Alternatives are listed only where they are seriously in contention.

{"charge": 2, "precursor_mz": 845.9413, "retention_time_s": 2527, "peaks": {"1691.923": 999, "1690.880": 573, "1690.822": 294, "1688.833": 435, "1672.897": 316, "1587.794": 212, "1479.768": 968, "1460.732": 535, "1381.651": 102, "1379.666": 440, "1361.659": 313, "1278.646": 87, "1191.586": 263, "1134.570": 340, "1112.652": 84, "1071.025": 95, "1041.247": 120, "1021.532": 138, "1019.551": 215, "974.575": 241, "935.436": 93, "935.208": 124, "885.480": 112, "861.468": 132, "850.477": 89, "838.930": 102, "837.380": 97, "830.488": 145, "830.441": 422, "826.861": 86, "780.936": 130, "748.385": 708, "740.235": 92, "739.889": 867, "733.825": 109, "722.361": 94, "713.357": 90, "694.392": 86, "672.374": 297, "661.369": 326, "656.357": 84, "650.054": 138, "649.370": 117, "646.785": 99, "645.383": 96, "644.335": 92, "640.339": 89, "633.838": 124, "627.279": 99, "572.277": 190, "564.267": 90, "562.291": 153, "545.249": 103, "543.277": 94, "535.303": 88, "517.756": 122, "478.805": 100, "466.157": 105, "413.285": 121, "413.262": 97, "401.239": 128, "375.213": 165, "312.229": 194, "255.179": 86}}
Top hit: LVVTSGDGTLSVC(cam)NLR, probability 90%
Modifications: carbamidomethylation on C13
Calculated monoisotopic mass: 1689.8720 Da
Error: -2.3 ppm
Backbone bonds with an ion: 8 of 15
Observed mass: 1689.868 Da
Assigned peaks:
* 562.291 = y4
* 748.385 = y6
* 861.468 = y7
* 1019.551 = y9
* 1134.570 = y10
* 1191.586 = y11
* 1278.646 = y12
* 1379.666 = y13
* 312.229 = b3
* 413.285 = b4
* 672.374 = b7
* 830.441 = b9
* 545.249 = y4-NH3
* 644.335 = y5-NH3
* 1361.659 = y13-H2O
* 1460.732 = y14-H2O

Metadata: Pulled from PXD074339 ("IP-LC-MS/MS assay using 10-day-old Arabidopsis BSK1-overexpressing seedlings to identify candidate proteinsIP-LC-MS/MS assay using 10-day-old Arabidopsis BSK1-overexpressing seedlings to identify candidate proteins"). The sample derives from Arabidopsis thaliana. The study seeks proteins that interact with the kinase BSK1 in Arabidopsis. The sample: material: seedlings; time: 10 days; extract: anti-GFP immunoprecipitation. The protease here was trypsin. Acquired on timsTOF Pro with CID.